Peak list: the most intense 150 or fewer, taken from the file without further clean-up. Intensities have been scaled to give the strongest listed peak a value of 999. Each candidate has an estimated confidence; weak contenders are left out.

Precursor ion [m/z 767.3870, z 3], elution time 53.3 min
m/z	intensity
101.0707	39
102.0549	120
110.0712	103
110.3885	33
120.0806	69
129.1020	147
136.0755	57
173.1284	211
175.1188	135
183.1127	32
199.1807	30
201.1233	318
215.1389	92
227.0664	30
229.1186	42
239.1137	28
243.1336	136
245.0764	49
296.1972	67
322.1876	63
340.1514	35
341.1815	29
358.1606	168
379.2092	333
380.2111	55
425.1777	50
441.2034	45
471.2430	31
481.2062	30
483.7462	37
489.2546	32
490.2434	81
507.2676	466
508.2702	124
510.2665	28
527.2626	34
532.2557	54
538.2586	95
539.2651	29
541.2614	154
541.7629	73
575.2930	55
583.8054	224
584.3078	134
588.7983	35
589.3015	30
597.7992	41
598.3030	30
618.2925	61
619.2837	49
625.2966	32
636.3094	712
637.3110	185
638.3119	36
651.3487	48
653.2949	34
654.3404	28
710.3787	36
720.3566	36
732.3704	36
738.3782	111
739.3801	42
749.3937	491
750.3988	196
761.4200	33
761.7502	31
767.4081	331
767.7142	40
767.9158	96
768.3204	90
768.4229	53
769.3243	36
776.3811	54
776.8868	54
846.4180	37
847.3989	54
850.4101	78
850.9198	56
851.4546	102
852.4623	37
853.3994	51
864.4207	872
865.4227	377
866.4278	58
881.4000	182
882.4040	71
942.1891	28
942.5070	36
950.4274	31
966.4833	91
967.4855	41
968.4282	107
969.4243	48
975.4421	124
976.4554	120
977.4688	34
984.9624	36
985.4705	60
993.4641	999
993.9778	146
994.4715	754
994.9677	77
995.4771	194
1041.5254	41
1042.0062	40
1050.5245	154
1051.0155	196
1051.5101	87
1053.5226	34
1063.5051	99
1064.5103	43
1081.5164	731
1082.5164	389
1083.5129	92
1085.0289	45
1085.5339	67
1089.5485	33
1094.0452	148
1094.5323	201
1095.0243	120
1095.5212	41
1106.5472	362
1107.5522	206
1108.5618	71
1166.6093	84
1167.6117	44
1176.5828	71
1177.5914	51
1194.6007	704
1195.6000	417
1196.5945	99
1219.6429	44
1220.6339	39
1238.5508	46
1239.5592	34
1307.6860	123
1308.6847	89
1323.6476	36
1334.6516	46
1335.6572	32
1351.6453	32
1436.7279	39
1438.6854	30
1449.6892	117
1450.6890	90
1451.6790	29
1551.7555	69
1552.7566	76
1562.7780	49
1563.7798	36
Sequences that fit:
1. LSIGTEHIDDILEDLEQGFR (prob. 0.99)
Error: +2.6 ppm
Cleavages seen: 16 of 19
Protein: O-acetylhomoserine/O-acetylserine sulfhydrylase (Amuc_2013, B2UP52)
Organism: Akkermansia muciniphila
Measured neutral mass: 2299.139 Da
Residues whose order the peaks leave open: L1-S2, G4-E6
Marked peaks: imm(Q) = 101.0707, imm(E) = 102.0549, imm(H) = 110.0712, imm(F) = 120.0806, a2 = 173.1284, y1 = 175.1188, b2-H2O = 183.1127, b2 = 201.1233, int. LE-CO = 215.1389, int. ED-H2O = 227.0664, int. ID = 229.1186, int. LE = 243.1336, int. ED = 245.0764, b3-H2O = 296.1972, y2 = 322.1876, int. LED-H2O = 340.1514, int. LED = 358.1606, y3 = 379.2092, y3 13C = 380.2111, int. GTEH = 425.1777, int. DILE = 471.2430, int. HIDD = 481.2062, b9(2+) = 483.7462, y4-H2O = 489.2546, y4-NH3 = 490.2434, y4 = 507.2676, y4 13C = 508.2702, b10-H2O(2+) = 532.2557, b10(2+) = 541.2614, b10(2+) 13C = 541.7629, b11-H2O(2+) = 588.7983, b11-H2O(2+) 13C = 589.3015, b11(2+) = 597.7992, b11(2+) 13C = 598.3030, y5-NH3 = 619.2837, y5 = 636.3094, y5 13C = 637.3110, y5 13C2 = 638.3119, b12(2+) = 654.3404, a7 = 710.3787, y6-NH3 = 732.3704, b7 = 738.3782, b7 13C = 739.3801, y6 = 749.3937, y6 13C = 750.3988, b14(2+) = 776.3811, b14(2+) 13C = 776.8868, y7-H2O = 846.4180, y7-NH3 = 847.3989, y14(2+) = 850.4101, b8 = 851.4546, b8 13C = 852.4623, y7 = 864.4207, y7 13C = 865.4227, y7 13C2 = 866.4278, b9 = 966.4833, b9 13C = 967.4855, y17-H2O(2+) = 984.9624, y17-H2O(2+) 13C = 985.4705, y8 = 993.4641, y17(2+) = 993.9778, y8 13C = 994.4715, y8 13C2 = 995.4771, y18-NH3(2+) = 1042.0062, y18(2+) = 1050.5245, a10 = 1053.5226, b10 = 1081.5164, b10 13C = 1082.5164, b10 13C2 = 1083.5129, y19-H2O(2+) = 1085.0289, y19-H2O(2+) 13C = 1085.5339, y9 = 1106.5472, y9 13C = 1107.5522, y9 13C2 = 1108.5618, a11 = 1166.6093, a11 13C = 1167.6117, b11-H2O = 1176.5828, b11-H2O 13C = 1177.5914, b11 = 1194.6007, b11 13C = 1195.6000, b11 13C2 = 1196.5945, y10 = 1219.6429, b12 = 1307.6860, b12 13C = 1308.6847, y11 = 1334.6516, y11 13C = 1335.6572, b13 = 1436.7279, y12 = 1449.6892, y12 13C = 1450.6890, b14 = 1551.7555, b14 13C = 1552.7566, y13 = 1562.7780, y13 13C = 1563.7798

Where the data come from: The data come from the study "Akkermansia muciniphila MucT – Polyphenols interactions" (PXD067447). The sample was prepared from Akkermansia muciniphila ATCC BAA-835. The sample: strain: MucT (ATCC BAA-835); material: cells; medium: basal medium; treatment: vehicle control; time: 21 h. enzyme=trypsin. Mass spectrometer Orbitrap Exploris 480, fragmentation HCD.